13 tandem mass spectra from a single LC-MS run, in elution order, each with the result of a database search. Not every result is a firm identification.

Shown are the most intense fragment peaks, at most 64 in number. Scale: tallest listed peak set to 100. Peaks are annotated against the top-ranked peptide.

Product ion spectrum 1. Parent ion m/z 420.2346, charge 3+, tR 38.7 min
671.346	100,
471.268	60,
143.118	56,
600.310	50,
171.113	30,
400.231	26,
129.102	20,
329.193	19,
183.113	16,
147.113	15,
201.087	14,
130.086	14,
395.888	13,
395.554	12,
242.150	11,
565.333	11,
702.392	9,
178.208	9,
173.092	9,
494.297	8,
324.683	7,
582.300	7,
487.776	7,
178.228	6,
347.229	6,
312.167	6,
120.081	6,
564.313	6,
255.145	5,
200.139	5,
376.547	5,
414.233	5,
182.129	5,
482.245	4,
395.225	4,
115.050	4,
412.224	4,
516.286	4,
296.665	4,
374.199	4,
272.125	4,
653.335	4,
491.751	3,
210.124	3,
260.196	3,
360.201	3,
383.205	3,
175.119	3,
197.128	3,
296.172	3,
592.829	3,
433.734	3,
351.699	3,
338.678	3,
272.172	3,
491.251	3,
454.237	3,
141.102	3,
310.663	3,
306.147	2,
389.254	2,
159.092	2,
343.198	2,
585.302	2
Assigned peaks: 147.113 y1 +K, 260.196 y2 +L, 347.229 y3 +S, 494.297 y4 +F, 565.333 y5 +A, 702.392 y6 +H, 351.699 y6++, 516.286 y8++ +SK[+114.0429], 383.205 b6++, 129.102 y1-H2O, 130.086 y1-NH3, 210.124 b2-H2O, 338.678 b5-H2O++, 374.199 b6-H2O++, 491.251 b8-H2O++, 200.139 a2, 414.233 precursor-H2O+++, 120.081 imm F, 491.751 b8-H2O++ isotope
Candidate peptides: {"QVSK[+114.0429]HAFSLK": "99%"}
PTMs: a diglycine remnant of ubiquitin on K4 | Intensity explained: 19% | Backbone bonds with an ion: 7 of 9 | From protein: Ubiquitin carboxyl-terminal hydrolase 5 (USP5, P45974) | Protein positions: 175-184
Likely also present: GLAEAAGPR (2+), giving 171.113 b2, 175.119 y1, 242.150 b3, 272.172 y2, 329.193 y3, 400.231 y4, 471.268 y5, 600.310 y6, 671.346 y7

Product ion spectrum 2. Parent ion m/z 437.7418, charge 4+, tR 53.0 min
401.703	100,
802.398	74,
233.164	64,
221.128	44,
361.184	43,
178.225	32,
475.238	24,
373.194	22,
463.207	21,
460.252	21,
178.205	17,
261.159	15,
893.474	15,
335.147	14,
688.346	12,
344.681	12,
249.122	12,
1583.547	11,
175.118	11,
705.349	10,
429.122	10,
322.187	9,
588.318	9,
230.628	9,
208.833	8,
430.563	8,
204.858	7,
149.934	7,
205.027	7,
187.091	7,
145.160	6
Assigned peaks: 175.118 y1 +R, 361.184 y3 +GE, 460.252 y4 +V, 230.628 y4++, 893.474 b7, 588.318 b11++
Candidate peptides: {"HSK[+114.0429]LLAEPAGGLVGER": "90%"}
PTMs: a diglycine remnant of ubiquitin on K3 | Intensity explained: 16% | Backbone bonds with an ion: 5 of 15 | From protein: Inositol-tetrakisphosphate 1-kinase (ITPK1, Q13572) | Protein positions: 338-353

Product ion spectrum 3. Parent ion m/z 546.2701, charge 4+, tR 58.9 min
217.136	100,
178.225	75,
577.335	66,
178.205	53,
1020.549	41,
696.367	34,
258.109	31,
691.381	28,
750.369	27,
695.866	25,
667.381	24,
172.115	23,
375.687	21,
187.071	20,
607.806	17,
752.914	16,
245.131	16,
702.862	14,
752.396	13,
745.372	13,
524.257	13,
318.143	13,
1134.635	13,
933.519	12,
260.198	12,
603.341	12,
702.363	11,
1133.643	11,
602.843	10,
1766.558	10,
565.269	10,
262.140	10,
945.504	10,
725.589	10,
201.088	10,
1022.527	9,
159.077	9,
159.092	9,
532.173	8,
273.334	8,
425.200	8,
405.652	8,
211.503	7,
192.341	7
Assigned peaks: 262.140 y2 +DK, 425.200 y3 +Y, 750.369 y6 +PEV, 375.687 y6++, 607.806 b9++
Candidate peptides: {"LREK[+114.0429]LGC[+57.0215]QDAFPEVYDK": "90%"}
PTMs: a diglycine remnant of ubiquitin on K4 and carbamidomethylation on C7 | Intensity explained: 9% | Backbone bonds with an ion: 4 of 16 | From protein: Delta(24)-sterol reductase (DHCR24, Q15392) | Protein positions: 493-509

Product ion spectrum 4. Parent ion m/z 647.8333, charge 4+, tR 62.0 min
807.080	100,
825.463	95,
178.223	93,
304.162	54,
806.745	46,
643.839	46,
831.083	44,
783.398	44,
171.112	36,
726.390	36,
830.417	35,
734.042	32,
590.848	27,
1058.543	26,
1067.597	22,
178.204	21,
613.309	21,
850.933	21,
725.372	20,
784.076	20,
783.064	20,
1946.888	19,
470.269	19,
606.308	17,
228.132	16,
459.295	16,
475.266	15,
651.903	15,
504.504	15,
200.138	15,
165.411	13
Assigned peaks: 304.162 y2 +ER, 643.839 y11++, 725.372 y12++ +Y, 734.042 y17+++, 783.064 y18+++ +F, 806.745 y19+++ +A, 830.417 y20+++ +A, 171.112 b2 +VA, 783.398 y18+++ isotope, 807.080 y19+++ isotope
Candidate peptides: {"VAAFK[+114.0429]EEHIYPTIIGTERDER": "90%"}
PTMs: a diglycine remnant of ubiquitin on K5 | Intensity explained: 43% | Backbone bonds with an ion: 7 of 20 | From protein: Pseudouridylate synthase 1 homolog (PUS1, Q9Y606) | Protein positions: 365-385

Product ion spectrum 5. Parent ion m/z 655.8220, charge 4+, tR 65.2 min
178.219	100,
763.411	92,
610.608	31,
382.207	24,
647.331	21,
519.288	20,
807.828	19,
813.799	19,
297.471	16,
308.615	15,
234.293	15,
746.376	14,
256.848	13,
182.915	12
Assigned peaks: 519.288 y4, 763.411 y6 +PF, 382.207 y6++, 746.376 y6-NH3, 807.828 b12-NH3++
Candidate peptides: {"QTFPEHC[+57.0215]SLC[+57.0215]K[+114.0429]EILPFTDRK": "60%"}

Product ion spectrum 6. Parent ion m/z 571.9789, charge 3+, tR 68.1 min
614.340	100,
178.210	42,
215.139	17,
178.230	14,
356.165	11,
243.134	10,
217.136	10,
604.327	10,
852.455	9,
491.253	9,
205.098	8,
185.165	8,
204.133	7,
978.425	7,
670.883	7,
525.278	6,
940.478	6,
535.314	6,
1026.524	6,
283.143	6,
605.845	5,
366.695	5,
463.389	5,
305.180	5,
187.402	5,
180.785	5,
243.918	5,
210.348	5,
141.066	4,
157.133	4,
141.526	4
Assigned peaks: 204.133 y2 +GK, 305.180 y3 +T, 491.253 y5 +DA, 604.327 y6 +I, 614.340 y12++, 670.883 y13++ +I, 243.134 b2 +EL, 356.165 b3-H2O, 215.139 a2, 283.143 internal-PGGA, 525.278 internal-PGGAK[+114.0429]
Candidate peptides: {"ELMIPGGAK[+114.0429]VIDATGK": "90%"}
PTMs: a diglycine remnant of ubiquitin on K9 | Intensity explained: 54% | Backbone bonds with an ion: 7 of 15 | From protein: Dihydropyrimidinase-related protein 5 (DPYSL5, Q9BPU6) | Protein positions: 41-56

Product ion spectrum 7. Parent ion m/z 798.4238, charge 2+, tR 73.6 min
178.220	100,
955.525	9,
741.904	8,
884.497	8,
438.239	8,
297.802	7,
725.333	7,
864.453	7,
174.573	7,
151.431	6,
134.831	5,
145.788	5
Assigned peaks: 438.239 y3 +YQK, 884.497 y7, 955.525 y8 +A
Candidate peptides: {"[-17.0265]-QSISK[+114.0429]ALVAYYQK": "90%"}
PTMs: cyclisation to pyroglutamate on the N-terminus and a diglycine remnant of ubiquitin on K5 | Intensity explained: 14% | Backbone bonds with an ion: 3 of 12 | From protein: Small ribosomal subunit protein uS9 (RPS16, P62249) | Protein positions: 86-98

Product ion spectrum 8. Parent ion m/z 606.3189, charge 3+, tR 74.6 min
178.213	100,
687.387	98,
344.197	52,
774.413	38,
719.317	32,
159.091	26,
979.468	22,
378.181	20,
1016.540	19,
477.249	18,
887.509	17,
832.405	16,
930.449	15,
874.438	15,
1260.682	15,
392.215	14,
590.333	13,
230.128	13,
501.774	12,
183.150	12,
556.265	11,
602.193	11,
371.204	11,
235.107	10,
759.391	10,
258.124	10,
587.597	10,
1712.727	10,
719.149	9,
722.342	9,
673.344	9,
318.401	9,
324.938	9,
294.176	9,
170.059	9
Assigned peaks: 378.181 y3 +C[+57.0215]AK, 477.249 y4 +V, 590.333 y5 +L, 687.387 y6 +P, 344.197 y6++, 774.413 y7 +S, 887.509 y8 +L, 1016.540 y9 +E, 258.124 b2 +WA, 930.449 b7, 230.128 a2, 371.204 internal-AGK[+114.0429], 159.091 imm W
Candidate peptides: {"WAGK[+114.0429]PFELSPLVC[+57.0215]AK": "99%"}
PTMs: a diglycine remnant of ubiquitin on K4 and carbamidomethylation on C13 | Intensity explained: 49% | Backbone bonds with an ion: 8 of 14 | From protein: Zinc finger C3HC-type protein 1 (ZC3HC1, Q86WB0) | Protein positions: 90-104

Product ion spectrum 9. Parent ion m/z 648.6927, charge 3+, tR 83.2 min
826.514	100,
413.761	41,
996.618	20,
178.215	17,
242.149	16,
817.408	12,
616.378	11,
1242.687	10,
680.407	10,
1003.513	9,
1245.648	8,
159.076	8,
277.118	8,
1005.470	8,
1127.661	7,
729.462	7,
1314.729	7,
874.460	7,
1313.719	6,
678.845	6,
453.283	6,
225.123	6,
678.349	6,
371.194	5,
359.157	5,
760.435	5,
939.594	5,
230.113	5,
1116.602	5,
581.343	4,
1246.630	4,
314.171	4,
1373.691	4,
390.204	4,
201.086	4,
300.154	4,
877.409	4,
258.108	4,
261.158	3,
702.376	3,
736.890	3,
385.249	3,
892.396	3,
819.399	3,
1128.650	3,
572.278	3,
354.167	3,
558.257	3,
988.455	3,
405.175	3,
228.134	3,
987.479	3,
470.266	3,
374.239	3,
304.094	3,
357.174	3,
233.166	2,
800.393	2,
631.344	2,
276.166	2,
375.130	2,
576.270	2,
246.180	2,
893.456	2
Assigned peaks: 246.180 y2 +VK, 374.239 y3 +Q, 616.378 y4 +K[+114.0429], 729.462 y5 +L, 826.514 y6 +P, 413.761 y6++, 939.594 y7 +L, 996.618 y8 +G, 1127.661 y9 +M, 1242.687 y10 +D, 1313.719 y11 +A, 242.149 b2 +LQ, 371.194 b3 +E, 631.344 b5 +FL, 702.376 b6 +A, 817.408 b7 +D, 1005.470 b9 +MG, 225.123 b2-NH3, 354.167 b3-NH3, 228.134 internal-QV, 230.113 internal-QE-CO, 233.166 internal-FL-CO, 258.108 internal-QE, 261.158 internal-FL, 277.118 internal-EF, 300.154 internal-LAD, 304.094 internal-DMG, 375.130 internal-ADMG, 390.204 internal-EFL, 405.175 internal-QEF, 453.283 internal-PLK[+114.0429], 581.343 internal-PLK[+114.0429]Q, 680.407 internal-PLK[+114.0429]QV, 1314.729 y11 isotope
Candidate peptides: {"LQEFLADMGLPLK[+114.0429]QVK": "95%"}
PTMs: a diglycine remnant of ubiquitin on K13 | Intensity explained: 71% | Backbone bonds with an ion: 12 of 15 | From protein: Cell division control protein 45 homolog (CDC45, O75419) | Protein positions: 311-326

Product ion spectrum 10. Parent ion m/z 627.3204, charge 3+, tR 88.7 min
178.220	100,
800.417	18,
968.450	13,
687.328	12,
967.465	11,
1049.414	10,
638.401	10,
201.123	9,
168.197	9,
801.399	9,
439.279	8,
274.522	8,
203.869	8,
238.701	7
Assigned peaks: 967.465 y8, 687.328 b5, 800.417 b6 +I
Candidate peptides: {"TK[+114.0429]DDIIIC[+57.0215]EIGDVFK": "60%"}

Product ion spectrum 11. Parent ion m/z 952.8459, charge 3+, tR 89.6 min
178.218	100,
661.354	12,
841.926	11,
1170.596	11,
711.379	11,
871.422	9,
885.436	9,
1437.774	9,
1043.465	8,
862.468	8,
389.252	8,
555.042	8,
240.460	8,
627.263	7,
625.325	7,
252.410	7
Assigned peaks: 389.252 y2 +K[+114.0429]K, 841.926 b15++, 885.436 b16++ +S, 1170.596 b22++
Candidate peptides: {"SRVDLSNVLDLHAFDSLSGISLQK[+114.0429]K": "55%", "SRVDLSNVLDLHAFDSLSGISLQKK[+114.0429]": "5%"}
Positional isomers that this scan does not fully resolve.

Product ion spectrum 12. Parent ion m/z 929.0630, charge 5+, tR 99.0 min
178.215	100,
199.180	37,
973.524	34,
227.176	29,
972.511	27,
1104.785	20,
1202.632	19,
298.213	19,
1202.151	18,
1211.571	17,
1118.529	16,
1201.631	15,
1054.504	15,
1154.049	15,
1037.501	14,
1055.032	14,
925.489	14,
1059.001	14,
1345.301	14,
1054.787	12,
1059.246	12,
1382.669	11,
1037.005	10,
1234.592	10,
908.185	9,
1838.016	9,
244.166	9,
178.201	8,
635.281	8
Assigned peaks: 972.511 y8, 1037.005 y17++, 1118.529 y18++ +Y, 1154.049 y19++ +A, 227.176 b2 +LI, 298.213 b3 +A, 199.180 a2, 1037.501 y17++ isotope
Candidate peptides: {"LIALSIDSVEDHLAWSK[+114.0429]DINAYNC[+57.0215]EEPTEKLPFPIIDDR": "60%"}

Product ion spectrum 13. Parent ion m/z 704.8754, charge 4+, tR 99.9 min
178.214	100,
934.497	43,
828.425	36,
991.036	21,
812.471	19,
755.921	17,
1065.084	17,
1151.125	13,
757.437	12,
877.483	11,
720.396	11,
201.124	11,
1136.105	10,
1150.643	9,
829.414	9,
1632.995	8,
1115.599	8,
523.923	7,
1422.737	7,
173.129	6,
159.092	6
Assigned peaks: 828.425 y7, 720.396 y11++, 755.921 y12++ +A, 812.471 y13++ +L, 934.497 y15++ +DE, 991.036 y16++ +L
Candidate peptides: {"TSQTVATFLDELAQK[+114.0429]LKPLGEQER": "45%", "TSQTVATFLDELAQKLK[+114.0429]PLGEQER": "45%"}
Positional isomers that this scan does not fully resolve.
From protein: Thimet oligopeptidase (THOP1, P52888) | Protein positions: 287-310

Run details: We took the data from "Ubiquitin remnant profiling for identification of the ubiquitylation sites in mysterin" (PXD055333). The sample was taken from Homo sapiens. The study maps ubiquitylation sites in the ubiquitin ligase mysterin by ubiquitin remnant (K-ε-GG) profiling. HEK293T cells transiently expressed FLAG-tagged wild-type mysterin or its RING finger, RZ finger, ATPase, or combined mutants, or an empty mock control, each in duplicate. Conditions of this sample: strain: HEK293T; material: cells; genotype: mysterin RING finger mutant (H4014N) overexpression; extract: K-ε-GG ubiquitin remnant peptide enrichment. The protein sample was treated with trypsin for digestion. The instrument was Orbitrap Fusion Lumos, and the fragmentation method was HCD.